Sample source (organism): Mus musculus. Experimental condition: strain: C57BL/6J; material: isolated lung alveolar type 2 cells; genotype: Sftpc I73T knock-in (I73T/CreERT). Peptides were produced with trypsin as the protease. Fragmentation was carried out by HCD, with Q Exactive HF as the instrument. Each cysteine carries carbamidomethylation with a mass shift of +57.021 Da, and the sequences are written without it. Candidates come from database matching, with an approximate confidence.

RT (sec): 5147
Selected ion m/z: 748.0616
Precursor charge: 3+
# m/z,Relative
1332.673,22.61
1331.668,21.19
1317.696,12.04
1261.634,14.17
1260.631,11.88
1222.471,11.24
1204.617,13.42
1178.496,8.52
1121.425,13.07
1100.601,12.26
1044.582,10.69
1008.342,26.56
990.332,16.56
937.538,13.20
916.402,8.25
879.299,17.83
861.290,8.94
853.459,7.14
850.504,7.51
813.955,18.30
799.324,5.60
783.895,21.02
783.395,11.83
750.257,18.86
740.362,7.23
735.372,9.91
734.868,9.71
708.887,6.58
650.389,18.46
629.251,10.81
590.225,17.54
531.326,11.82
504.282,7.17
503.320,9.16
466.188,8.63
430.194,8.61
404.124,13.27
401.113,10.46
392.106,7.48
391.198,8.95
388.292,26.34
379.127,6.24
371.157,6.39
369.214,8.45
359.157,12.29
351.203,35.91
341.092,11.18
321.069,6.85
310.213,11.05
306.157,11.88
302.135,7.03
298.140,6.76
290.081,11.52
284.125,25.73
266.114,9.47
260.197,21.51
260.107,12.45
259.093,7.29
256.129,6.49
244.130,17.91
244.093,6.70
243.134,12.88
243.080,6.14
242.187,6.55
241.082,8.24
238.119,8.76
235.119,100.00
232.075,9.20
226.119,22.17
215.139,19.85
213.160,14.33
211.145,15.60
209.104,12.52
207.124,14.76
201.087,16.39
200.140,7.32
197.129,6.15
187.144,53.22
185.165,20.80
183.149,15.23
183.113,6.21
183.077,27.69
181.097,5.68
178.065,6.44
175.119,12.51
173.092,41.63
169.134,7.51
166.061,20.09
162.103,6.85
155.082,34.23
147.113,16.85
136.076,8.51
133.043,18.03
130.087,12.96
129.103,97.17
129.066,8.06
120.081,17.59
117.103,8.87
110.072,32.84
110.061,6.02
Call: VCENIPIVLCGNKVDIKDR
Chance of being right: 0.90
Modifications: only the fixed ones | Formula: C95H164N28O30S2 | Cleavages seen: 8 of 18 | Stretches of unproven order: V1-C2, E3-I5, P6-I7, G11-D15, I16-D18
Fragment ions: 175.119 -> y1, 531.326 -> y4, 1044.582 -> y9, 1204.617 -> y10, 1317.696 -> y11, 708.887 -> y12++, 813.955 -> y14++, 260.107 -> b2, 133.043 -> imm C(cam)